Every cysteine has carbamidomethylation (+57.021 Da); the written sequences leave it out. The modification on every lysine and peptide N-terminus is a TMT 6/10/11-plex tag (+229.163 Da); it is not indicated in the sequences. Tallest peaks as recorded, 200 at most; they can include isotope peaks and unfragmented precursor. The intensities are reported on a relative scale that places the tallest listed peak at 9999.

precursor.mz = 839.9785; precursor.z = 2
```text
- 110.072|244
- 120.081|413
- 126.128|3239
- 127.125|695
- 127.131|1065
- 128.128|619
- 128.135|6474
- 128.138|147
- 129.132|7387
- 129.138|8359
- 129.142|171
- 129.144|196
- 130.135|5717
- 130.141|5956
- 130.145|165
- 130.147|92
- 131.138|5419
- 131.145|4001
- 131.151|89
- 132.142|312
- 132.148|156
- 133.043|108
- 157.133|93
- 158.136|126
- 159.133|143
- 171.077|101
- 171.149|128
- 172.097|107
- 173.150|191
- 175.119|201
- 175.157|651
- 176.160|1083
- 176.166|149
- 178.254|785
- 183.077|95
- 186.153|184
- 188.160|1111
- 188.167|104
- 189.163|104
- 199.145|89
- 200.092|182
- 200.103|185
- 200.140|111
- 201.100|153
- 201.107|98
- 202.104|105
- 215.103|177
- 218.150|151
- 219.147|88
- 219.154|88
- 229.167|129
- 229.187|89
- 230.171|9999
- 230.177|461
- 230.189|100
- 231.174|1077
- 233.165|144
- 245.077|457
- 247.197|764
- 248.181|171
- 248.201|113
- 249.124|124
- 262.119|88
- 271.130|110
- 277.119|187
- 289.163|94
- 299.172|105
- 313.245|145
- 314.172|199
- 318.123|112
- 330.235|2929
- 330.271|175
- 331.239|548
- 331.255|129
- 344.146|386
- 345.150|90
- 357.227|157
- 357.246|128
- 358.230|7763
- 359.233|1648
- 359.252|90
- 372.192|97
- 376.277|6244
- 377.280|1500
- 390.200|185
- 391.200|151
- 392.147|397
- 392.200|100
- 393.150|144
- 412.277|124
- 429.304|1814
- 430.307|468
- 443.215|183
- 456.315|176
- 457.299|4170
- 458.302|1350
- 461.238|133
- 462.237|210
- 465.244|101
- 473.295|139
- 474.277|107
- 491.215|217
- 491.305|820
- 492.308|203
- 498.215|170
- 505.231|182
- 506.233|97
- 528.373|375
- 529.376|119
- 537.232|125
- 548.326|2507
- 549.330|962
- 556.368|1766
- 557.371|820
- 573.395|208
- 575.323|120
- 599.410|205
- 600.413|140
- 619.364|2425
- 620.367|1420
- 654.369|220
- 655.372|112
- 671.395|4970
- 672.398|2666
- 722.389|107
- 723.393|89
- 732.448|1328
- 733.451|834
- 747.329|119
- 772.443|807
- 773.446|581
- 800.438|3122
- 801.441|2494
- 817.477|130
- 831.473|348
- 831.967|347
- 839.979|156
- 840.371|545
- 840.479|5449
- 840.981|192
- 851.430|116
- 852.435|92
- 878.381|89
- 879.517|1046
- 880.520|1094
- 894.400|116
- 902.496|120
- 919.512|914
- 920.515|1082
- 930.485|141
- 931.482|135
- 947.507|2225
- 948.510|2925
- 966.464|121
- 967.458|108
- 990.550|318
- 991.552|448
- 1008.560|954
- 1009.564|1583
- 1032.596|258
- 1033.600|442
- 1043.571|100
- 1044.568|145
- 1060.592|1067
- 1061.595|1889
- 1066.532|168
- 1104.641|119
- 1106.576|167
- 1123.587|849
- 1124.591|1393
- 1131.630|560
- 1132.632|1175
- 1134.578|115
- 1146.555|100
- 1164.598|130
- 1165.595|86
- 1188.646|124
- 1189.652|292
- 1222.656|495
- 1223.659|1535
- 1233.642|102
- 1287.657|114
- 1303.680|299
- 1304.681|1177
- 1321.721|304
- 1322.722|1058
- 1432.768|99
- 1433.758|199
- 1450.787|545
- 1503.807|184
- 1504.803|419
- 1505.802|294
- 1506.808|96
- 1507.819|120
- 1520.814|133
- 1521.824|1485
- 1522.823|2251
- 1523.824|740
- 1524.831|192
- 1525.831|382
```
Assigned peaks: 376.277 y1 +K, 491.305 y2 +D, 548.326 y3 +G, 619.364 y4 +A, 732.448 y5 +L, 879.517 y6 +F, 1008.560 y7 +E, 1123.587 y8 +D, 1222.656 y9 +V, 1321.721 y10 +V, 358.230 b1 +Q, 457.299 b2 +V, 556.368 b3 +V, 671.395 b4 +D, 800.438 b5 +E, 947.507 b6 +F, 1060.592 b7 +L, 1131.630 b8 +A, 1188.646 b9 +G, 1303.680 b10 +D, 359.252 y1-NH3, 473.295 y2-H2O, 474.277 y2-NH3, 990.550 y7-H2O, 654.369 b4-NH3, 930.485 b6-NH3, 1043.571 b7-NH3, 330.235 a1, 429.304 a2, 528.373 a3, 772.443 a5, 919.512 a6, 1032.596 a7, 839.979 p²⁺, 171.149 int. VV-CO, 199.145 int. VV, 215.103 int. VD, 245.077 int. DE, 249.124 int. EF-CO, 277.119 int. EF, 314.172 int. VVD, 344.146 int. VDE, 392.147 int. DEF, 443.215 int. VVDE, 461.238 int. EFLA, 491.215 int. VDEF, 505.231 int. DEFL, 120.081 immonium F, 230.171 tag ion, 126.128 reporter ion, 127.125 reporter ion, 127.131 reporter ion, 128.128 reporter ion, 128.135 reporter ion, 128.138 reporter ion, 129.132 reporter ion, 129.138 reporter ion, 129.142 reporter ion, 129.144 reporter ion, 130.135 reporter ion, 130.141 reporter ion, 130.145 reporter ion, 130.147 reporter ion, 131.138 reporter ion, 131.145 reporter ion, 131.151 reporter ion, 132.142 reporter ion+i, 132.148 reporter ion+i, 231.174 tag ion+i, 331.239 a1+i, 345.150 int. VDE+i, 359.233 b1+i, 377.280 y1+i, 393.150 int. DEF+i, 430.307 a2+i, 458.302 b2+i, 492.308 y2+i, 506.233 int. DEFL+i, 529.376 a3+i, 549.330 y3+i, 557.371 b3+i, 620.367 y4+i, 655.372 b4-NH3+i, 672.398 b4+i, 733.451 y5+i, 773.446 a5+i, 801.441 b5+i, 880.520 y6+i, 931.482 b6-NH3+i
Assignment: QVVDEFLAGDK 0.99
Modified residues: only the fixed ones | Chemical formula: C70[13C]8H125N15[15N]2O23 | Intensity explained: 75% | Species: Desulfitobacterium hafniense | Residues whose order the peaks leave open: none

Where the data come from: Material from Desulfitobacterium hafniense DCB-2 was analysed. Proteins were subjected to digestion with trypsin. Spectra were acquired by HCD fragmentation; the instrument was Orbitrap Fusion Lumos.